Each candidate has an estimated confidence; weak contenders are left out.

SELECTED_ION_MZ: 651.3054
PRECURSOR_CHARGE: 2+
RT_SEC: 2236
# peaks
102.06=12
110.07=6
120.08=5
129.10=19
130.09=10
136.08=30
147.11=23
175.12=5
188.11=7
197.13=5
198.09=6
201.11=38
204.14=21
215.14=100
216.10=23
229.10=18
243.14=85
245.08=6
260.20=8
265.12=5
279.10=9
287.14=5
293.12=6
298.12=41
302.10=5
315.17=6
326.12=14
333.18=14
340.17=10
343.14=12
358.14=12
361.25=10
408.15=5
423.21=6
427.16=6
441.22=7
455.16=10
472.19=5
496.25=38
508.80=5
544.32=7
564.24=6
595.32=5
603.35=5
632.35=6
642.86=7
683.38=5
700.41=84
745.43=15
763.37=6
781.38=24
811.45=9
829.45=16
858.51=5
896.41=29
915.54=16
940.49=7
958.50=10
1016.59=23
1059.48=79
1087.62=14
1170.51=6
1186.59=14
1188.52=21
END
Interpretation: IEYDEGVYEGK (confidence 0.99)
Calculated mass: 1300.5823 Da; Error: +10.7 ppm; Bond coverage: 9 of 10; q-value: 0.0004; Protein match: Diacylglycerol kinase (RAK27_08360, A0AAW9JST3); Position in protein: 180-190; Protein's organism: Carnobacterium maltaromaticum
Marked peaks:
  215.14 a2
  243.14 b2
  1059.48 y9
  496.25 y4
  136.08 imm Y
  896.41 y8
  781.38 y7
  147.11 y1
  204.14 y2
  1188.52 y10
  129.10 y1-H2O
  333.18 y3
  102.06 imm E
  130.09 y1-NH3
  279.10 internal-YD
  315.17 y3-H2O
  245.08 internal-DE
  1170.51 y10-H2O
  293.12 internal-EY
  763.37 y7-H2O
  408.15 internal-EYD
  302.10 internal-DEG
  595.32 y5
  265.12 internal-EY-CO

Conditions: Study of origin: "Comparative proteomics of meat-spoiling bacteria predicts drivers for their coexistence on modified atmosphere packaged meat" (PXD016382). Recorded for this sample: material: bacterial cells; medium: meat simulation medium; time: exponential growth phase. Digestion was done with trypsin. Spectra were recorded on Q Exactive HF-X using HCD fragmentation.